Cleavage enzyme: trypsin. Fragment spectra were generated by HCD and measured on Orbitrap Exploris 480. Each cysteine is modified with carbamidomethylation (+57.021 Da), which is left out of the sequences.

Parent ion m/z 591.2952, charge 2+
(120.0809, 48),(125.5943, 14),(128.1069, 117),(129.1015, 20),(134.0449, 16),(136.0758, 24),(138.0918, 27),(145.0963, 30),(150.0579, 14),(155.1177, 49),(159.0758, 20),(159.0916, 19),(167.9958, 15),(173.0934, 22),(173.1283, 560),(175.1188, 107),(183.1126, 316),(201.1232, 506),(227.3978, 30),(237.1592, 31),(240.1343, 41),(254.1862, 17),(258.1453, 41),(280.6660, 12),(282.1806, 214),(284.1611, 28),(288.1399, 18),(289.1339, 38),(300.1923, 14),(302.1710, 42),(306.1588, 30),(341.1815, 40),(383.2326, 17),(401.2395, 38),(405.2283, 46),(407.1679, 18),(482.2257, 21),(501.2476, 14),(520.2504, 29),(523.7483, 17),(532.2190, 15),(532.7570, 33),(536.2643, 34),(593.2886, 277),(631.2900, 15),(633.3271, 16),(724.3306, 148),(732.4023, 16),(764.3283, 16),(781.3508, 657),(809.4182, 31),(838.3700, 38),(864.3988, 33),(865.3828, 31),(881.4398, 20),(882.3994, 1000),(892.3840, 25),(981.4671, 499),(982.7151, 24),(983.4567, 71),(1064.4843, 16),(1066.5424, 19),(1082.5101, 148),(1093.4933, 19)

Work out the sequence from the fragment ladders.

The neutral mass of the precursor (m/z 591.2952, 2+) is 1180.576 Da.

Series: y; read from: C-terminus; start: water plus a proton (19.018):
y1 175.1188: +156.1010 = R
y2 306.1588: +131.0400 = M
y3 405.2283: +99.0695 = V
y4 536.2643: +131.0360 = M
y5 593.2886: +57.0243 = G
y6 724.3306: +131.0420 = M
y7 781.3508: +57.0202 = G
y8 882.3994: +101.0486 = T
y9 981.4671: +99.0677 = V
y10 1082.5101: +101.0430 = T
From the last y ion to the intact peptide (MH+): 99.07 = V

b series (read from the N-terminus; start 1.007, a proton):
b2 201.1232: +200.1159 = a gap (could be L/I + S, or T + V, in either order)
b3 300.1923: +99.0691 = V
b4 401.2395: +101.0472 = T

The matching peptide is VTVTGMGMVMR; 1180.577 Da is its calculated mass.

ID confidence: confident
Peak identities: 159.08 [int TG], 173.13 [a2+], 175.12 [y1+], 183.11 [b2-H2O+], 201.12 [b2+], 240.13 [int VTG-H2O], 258.15 [int VTG], 282.18 [b3-H2O+], 284.16 [int TVT-H2O], 288.14 [int GMV], 289.13 [y2-NH3+], 300.19 [b3+], 302.17 [int TVT], 306.16 [y2+], 383.23 [b4-H2O+], 401.24 [b4+], 405.23 [y3+], 532.76 [y10-H2O++], 536.26 [y4+], 593.29 [y5+], 724.33 [y6+], 764.33 [y7-NH3+], 781.35 [y7+], 882.40 [y8+], 981.47 [y9+], 1082.51 [y10+]